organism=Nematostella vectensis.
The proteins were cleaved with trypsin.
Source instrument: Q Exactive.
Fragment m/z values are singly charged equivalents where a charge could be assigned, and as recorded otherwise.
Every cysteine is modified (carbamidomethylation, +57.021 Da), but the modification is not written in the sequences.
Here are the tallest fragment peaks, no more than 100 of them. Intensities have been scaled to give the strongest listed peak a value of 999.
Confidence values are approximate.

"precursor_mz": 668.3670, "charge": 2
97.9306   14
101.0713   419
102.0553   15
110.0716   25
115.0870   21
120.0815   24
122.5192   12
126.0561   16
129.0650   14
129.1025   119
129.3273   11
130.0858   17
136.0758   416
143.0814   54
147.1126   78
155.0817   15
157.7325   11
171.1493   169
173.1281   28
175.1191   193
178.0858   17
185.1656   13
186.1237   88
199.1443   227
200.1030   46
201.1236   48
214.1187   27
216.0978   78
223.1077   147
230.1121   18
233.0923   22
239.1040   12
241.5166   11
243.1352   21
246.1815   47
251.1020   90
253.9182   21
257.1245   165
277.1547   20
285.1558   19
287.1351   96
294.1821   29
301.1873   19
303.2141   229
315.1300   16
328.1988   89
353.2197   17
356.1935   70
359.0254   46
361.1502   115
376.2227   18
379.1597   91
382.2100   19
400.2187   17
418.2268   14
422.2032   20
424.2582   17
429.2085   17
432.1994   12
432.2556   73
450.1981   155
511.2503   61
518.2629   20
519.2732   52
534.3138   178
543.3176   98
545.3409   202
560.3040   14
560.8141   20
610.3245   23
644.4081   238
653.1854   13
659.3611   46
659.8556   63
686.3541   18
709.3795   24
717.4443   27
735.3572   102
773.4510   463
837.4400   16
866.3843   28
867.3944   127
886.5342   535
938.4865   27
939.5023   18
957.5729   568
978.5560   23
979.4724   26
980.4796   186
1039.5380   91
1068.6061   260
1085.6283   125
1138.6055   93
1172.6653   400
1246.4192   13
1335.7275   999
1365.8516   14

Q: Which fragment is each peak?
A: 101.0713 = imm. Q; 102.0553 = imm. E; 136.0758 = imm. Y; 175.1191 = y1; 200.1030 = int QA; 216.0978 = int SQ; 223.1077 = a2; 233.0923 = b2-H2O; 243.1352 = int LE; 251.1020 = b2; 287.1351 = int SQA; 303.2141 = y2; 361.1502 = b3-H2O; 379.1597 = b3; 400.2187 = int SQAL; 422.2032 = a4; 432.2556 = y3; 450.1981 = b4; 534.3138 = y9-H2O^2; 543.3176 = y9^2; 545.3409 = y4; 644.4081 = y5; 659.3611 = p-H2O^2; 659.8556 = p-NH3^2; 773.4510 = y6; 886.5342 = y7; 957.5729 = y8; 1068.6061 = y9-NH3; 1085.6283 = y9; 1172.6653 = y10; 1335.7275 = p

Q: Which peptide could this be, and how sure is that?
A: YSQALEVLEKR - 0.99

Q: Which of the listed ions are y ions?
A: y1, y2, y3, y4, y5, y6, y7, y8, y9 and y10.